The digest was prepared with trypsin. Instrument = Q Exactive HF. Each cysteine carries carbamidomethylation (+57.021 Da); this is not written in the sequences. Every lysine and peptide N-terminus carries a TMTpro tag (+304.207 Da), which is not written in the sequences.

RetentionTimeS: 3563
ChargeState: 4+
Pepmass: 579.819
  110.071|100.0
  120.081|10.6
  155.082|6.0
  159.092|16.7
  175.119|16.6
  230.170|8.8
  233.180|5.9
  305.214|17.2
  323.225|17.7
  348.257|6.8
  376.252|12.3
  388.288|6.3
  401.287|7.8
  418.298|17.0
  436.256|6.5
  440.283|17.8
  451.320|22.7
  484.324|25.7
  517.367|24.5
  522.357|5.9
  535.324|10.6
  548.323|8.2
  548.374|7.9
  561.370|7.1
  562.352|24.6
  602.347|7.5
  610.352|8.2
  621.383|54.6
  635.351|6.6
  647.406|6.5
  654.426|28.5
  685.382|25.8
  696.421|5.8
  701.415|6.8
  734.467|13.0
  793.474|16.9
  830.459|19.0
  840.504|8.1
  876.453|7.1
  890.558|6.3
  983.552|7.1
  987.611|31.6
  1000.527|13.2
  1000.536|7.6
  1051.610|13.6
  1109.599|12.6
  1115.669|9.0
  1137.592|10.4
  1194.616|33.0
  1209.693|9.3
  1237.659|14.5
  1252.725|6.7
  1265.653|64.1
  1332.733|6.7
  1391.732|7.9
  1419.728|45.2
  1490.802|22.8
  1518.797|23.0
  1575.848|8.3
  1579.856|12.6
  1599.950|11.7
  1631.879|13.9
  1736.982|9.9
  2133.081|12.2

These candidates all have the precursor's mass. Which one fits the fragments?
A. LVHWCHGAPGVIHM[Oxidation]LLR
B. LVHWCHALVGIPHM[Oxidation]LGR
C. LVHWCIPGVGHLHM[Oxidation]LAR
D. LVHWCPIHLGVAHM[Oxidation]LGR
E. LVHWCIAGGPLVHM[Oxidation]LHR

A - LVHWCHGAPGVIHM[Oxidation]LLR.

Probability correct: 0.99
Fragment ions: imm H = 110.071; int. PG = 155.082; imm W = 159.092; y1 = 175.119; cleaved tag = 305.214; y3 = 401.287; b1 = 418.298; y4-CH4SO = 484.324; b2 = 517.367; y4 = 548.323; y5-CH4SO = 621.383; b3 = 654.426; y5 = 685.382; y6-CH4SO = 734.467; b4 = 840.504; y8-CH4SO = 890.558; y9-CH4SO = 987.611; b5 = 1000.536; y9 = 1051.610; a6 = 1109.599; y11-CH4SO = 1115.669; b6 = 1137.592; b7 = 1194.616; a8 = 1237.659; y12-CH4SO = 1252.725; b8 = 1265.653; a10 = 1391.732; b10 = 1419.728; a11 = 1490.802; b11 = 1518.797; b12 = 1631.879